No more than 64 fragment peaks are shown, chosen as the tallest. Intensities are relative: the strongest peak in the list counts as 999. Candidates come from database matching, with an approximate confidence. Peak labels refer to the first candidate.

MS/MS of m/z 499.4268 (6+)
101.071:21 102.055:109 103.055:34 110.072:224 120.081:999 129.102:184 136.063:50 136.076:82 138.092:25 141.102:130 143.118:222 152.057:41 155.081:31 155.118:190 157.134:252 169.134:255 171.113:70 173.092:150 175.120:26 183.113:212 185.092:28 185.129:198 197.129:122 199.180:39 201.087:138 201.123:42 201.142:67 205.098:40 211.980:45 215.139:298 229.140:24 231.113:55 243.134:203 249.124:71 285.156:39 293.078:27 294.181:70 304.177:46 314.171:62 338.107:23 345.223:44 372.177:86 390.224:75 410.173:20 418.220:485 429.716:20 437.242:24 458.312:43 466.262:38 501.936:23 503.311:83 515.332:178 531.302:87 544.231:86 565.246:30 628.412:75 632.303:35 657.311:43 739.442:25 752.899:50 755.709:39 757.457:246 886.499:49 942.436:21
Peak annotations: y2 +FK 294.181 | y3++ +A 183.113 | y4 +T 466.262 | y10++ 632.303 | y20+++ 755.709 | b2 +RF 304.177 | b3 +N 418.220 | b4 +I 531.302 | y1-H2O 129.102 | a3 390.224 | a4 503.311 | immonium Q 101.071 | immonium E 102.055 | immonium H 110.072 | immonium F 120.081 | immonium Y 136.076
Ranking: {"RFNIPVSGTHAHALVQAYRDEYTAFK": "90%"}
Modified residues: none
Formula: C136H203N39O38
Precursor error: +0.7 ppm
Bond coverage: 8 of 25
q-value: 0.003
Organism: Bacillus subtilis
Residues the ladder does not order: R1-F2, P5-V6, S7-Q16, A17-Y22, F25-K26

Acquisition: The origin of the sample is Bacillus subtilis subsp. subtilis str. 168. Digestion enzyme: trypsin. Instrument = Q Exactive.